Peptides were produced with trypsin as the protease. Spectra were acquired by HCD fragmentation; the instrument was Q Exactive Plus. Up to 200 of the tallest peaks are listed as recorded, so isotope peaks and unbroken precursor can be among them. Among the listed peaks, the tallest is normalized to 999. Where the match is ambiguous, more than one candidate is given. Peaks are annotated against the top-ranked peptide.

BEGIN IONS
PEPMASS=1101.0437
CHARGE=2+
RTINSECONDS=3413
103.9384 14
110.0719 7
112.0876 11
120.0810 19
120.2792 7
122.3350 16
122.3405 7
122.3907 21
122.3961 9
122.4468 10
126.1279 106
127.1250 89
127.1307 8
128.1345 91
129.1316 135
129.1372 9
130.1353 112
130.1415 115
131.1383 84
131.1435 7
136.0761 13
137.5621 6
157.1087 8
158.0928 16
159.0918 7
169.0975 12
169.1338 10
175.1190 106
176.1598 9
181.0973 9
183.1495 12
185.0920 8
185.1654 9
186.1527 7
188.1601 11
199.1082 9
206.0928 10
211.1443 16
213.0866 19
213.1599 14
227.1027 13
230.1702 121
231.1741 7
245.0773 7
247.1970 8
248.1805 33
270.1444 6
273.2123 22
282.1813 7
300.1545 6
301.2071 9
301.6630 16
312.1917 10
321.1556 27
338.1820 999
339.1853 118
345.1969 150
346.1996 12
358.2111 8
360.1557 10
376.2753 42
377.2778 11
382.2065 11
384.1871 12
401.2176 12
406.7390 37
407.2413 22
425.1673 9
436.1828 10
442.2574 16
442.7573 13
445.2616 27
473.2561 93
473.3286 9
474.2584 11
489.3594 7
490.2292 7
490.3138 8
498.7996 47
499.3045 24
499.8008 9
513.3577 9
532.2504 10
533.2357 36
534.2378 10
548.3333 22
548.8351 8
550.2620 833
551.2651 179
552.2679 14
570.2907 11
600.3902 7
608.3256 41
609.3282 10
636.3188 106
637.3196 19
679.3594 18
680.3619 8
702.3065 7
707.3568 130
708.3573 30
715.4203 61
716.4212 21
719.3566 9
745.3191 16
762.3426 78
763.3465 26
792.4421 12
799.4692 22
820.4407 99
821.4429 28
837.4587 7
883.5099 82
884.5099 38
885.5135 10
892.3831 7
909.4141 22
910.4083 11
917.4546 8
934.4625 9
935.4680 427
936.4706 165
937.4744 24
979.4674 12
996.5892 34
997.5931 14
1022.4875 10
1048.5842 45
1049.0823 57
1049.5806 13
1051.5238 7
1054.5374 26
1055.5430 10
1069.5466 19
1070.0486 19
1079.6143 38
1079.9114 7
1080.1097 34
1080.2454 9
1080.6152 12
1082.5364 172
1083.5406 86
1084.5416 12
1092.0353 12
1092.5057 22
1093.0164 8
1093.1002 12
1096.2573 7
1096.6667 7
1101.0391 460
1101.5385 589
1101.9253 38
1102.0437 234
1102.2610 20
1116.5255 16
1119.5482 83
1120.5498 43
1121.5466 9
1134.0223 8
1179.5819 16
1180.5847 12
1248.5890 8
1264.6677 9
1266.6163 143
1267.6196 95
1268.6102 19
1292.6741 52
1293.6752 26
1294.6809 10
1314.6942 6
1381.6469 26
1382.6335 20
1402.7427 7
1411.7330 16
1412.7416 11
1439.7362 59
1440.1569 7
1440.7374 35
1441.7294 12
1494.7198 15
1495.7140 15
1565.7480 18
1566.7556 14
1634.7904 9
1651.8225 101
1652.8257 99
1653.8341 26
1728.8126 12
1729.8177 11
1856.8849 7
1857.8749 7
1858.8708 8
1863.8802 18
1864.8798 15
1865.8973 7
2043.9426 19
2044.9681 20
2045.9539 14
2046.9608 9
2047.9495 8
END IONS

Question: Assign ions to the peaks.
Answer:
- y2, 338.1820
- y4, 550.2620
- precursor(2+) iso1, 1101.5385
- precursor(2+), 1101.0391
- b6, 935.4680
- precursor(2+) iso2, 1102.0437
- y4 iso1, 551.2651
- b7, 1082.5364
- b6 iso1, 936.4706
- b1, 345.1969
- y10, 1266.6163
- tag reporter, 129.1316
- b4, 707.3568
- intact tag, 230.1702
- y2 iso1, 339.1853
- tag reporter, 130.1415
- tag reporter, 130.1353
- b3, 636.3188
- y1, 175.1190
- tag reporter, 126.1279
- b12, 1651.8225
- b5, 820.4407
- b12 iso1, 1652.8257
- y10 iso1, 1267.6196
- b2, 473.2561
- tag reporter, 128.1345
- tag reporter, 127.1250
- b7 iso1, 1083.5406
- tag reporter, 131.1383
- y9, 1119.5482
- y6, 762.3426
- b10, 1439.7362
- b9, 1292.6741
- y9 iso1, 1120.5498
- a3, 608.3256
- y4-NH3, 533.2357
- b10 iso1, 1440.7374
- b4 iso1, 708.3573
- b5 iso1, 821.4429
- a2, 445.2616
- y2-NH3, 321.1556
- y6 iso1, 763.3465
- b9 iso1, 1293.6752
- a7, 1054.5374
- b12 iso2, 1653.8341
- y11, 1381.6469
- b6 iso2, 937.4744
- y7, 909.4141
- b3 iso1, 637.3196
- Imm-F, 120.0810
- int(PD), 213.0866
- a4, 679.3594
- y1-NH3, 158.0928
- y6-NH3, 745.3191
- b8, 1179.5819
- int(PL), 211.1443
- y12 iso1, 1495.7140
- y12, 1494.7198
- y4 iso2, 552.2679
- Imm-Y, 136.0761
- a5, 792.4421
- precursor-H2O(2+), 1092.0353
- int(PL-CO), 183.1495
- b8 iso1, 1180.5847
- y14, 1728.8126
- b10 iso2, 1441.7294
- b1 iso1, 346.1996
- b7 iso2, 1084.5416
- int(PLFPD), 570.2907
- b2 iso1, 474.2584
- Imm-R-NH3, 112.0876
- y14 iso1, 1729.8177
- y4-H2O, 532.2504
- a3 iso1, 609.3282
- int(DFP), 360.1557
- y4-NH3 iso1, 534.2378
- b9 iso2, 1294.6809
- y3-NH3, 436.1828
- a7 iso1, 1055.5430
- y8, 1022.4875
- y9 iso2, 1121.5466
- int(PDPD), 425.1673
- b12-NH3, 1634.7904
- tag reporter, 129.1372
- int(PD-CO), 185.0920
- tag reporter, 127.1307
- y1-H2O, 157.1087
- b6-H2O, 917.4546
- y15 iso2, 1858.8708
- int(FPL), 358.2111
- a4 iso1, 680.3619
- y15, 1856.8849
- tag reporter, 131.1435
- y7-NH3, 892.3831
- y15 iso1, 1857.8749
- intact tag iso1, 231.1741
- int(ALD), 300.1545

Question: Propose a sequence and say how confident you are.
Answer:
1. (+229.16)-DQYALDFPLFPDPDYR (firm, 99%)

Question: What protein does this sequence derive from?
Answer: TlpA family protein disulfide reductase (DQK91_14320, A0A6P1ZEX2), residues 134 to 149.

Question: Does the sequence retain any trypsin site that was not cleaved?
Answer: It has none.

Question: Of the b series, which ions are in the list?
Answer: b1, b2, b3, b4, b5, b6, b7, b8, b9, b10 and b12.

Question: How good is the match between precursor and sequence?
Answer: The error is +2.2 ppm relative to the theoretical m/z of 1101.0413.